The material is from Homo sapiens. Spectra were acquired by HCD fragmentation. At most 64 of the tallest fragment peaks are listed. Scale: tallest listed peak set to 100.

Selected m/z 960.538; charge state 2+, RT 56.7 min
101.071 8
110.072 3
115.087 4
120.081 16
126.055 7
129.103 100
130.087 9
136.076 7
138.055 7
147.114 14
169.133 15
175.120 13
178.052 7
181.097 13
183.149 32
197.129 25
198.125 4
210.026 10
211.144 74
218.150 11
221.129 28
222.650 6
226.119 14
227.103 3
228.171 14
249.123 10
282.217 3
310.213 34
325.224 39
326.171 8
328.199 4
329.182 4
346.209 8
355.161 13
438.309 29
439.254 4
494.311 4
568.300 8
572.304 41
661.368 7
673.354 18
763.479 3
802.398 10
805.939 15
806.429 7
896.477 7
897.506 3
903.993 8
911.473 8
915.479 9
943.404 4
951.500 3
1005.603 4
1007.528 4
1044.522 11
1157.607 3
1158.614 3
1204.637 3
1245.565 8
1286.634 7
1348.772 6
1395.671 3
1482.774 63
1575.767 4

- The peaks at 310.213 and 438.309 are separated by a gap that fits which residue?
  The distance between the peaks is 128.096, which fits the residue mass of lysine (K), 128.095.

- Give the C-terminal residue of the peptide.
  Lysine, written K.

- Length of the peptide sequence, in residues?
  It contains 17 residues.

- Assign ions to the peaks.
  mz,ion
101.071,imm Q
129.103,y_1-18
130.087,y_1-17
147.114,y_1
169.133,internal PV-28
183.149,a_2
197.129,internal PV
211.144,b_2
218.150,y_2
227.103,internal PE
228.171,internal VK
282.217,a_3
310.213,b_3
325.224,internal PVK
326.171,internal PVE
328.199,y_3-18
329.182,y_3-17
346.209,y_3
355.161,internal PEQ
438.309,b_4
439.254,internal PVEI
568.300,internal PVEIE
572.304,y_5
673.354,y_6
763.479,b_7
802.398,y_7
805.939,y_14(2+)
903.993,y_16(2+)
915.479,y_8
1005.603,b_9
1044.522,y_9
1157.607,y_10
1158.614,y_10 iso1
1348.772,b_12
1482.774,y_13

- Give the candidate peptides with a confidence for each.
  LPVKPVEIEIETPEQAK, 0.99

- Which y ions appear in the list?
  y1, y2, y3, y5, y6, y7, y8, y9, y10, y13, y14 and y16.

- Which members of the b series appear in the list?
  b2, b3, b4, b7, b9 and b12.

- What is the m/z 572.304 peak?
  The ion at m/z 572.304 is y_5, corresponding to the last 5 residues (PEQAK), charge 1+.